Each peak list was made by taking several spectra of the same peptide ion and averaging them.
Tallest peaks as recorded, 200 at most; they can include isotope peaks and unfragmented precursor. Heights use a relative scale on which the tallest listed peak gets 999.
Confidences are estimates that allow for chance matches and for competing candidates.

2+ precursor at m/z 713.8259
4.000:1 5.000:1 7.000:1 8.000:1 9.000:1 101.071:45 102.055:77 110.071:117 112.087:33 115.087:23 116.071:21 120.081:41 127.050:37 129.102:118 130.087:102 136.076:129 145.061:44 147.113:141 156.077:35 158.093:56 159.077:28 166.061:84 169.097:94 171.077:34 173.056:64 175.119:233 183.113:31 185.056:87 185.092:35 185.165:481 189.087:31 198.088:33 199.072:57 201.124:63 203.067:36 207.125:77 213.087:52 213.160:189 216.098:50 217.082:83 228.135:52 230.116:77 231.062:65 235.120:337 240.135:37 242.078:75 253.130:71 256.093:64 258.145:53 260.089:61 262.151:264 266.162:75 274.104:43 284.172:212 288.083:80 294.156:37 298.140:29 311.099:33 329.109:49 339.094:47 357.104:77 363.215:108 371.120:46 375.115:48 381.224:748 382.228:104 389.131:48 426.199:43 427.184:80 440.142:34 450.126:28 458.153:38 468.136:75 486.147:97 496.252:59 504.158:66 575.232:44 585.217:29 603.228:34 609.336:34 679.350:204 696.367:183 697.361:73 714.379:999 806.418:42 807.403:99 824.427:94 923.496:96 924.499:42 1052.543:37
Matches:
* N[+0.9840]N[+0.9840]GSEVQSLDPHK - near certain
Theoretical neutral mass: 1425.6372 Da
Explained intensity: 41%
Protein: Periplasmic oligopeptide-binding protein OppA (oppA, P23843)
Protein positions: 44-56
Taxon: Escherichia coli
Stretches of unproven order: none
Ions assigned: 147.113 = y1 | 284.172 = y2 | 381.224 = y3 | 496.252 = y4 | 609.336 = y5 | 696.367 = y6 | 824.427 = y7 | 923.496 = y8 | 1052.543 = y9 | 231.062 = b2 | 288.083 = b3 | 375.115 = b4 | 504.158 = b5 | 603.228 = b6 | 129.102 = y1-H2O | 130.087 = y1-NH3 | 266.162 = y2-H2O | 363.215 = y3-H2O | 806.418 = y7-H2O | 807.403 = y7-NH3 | 357.104 = b4-H2O | 486.147 = b5-H2O | 585.217 = b6-H2O | 203.067 = a2 | 260.089 = a3 | 575.232 = a6 | 256.093 = internal GSE-H2O | 274.104 = internal GSE | 389.131 = internal N[+0.9840]GSE | 101.071 = Q immonium | 102.055 = E immonium | 110.071 = H immonium | 382.228 = y3 isotope | 697.361 = y6 isotope | 924.499 = y8 isotope

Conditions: The analysed material came from Escherichia coli. Fragmentation | HCD.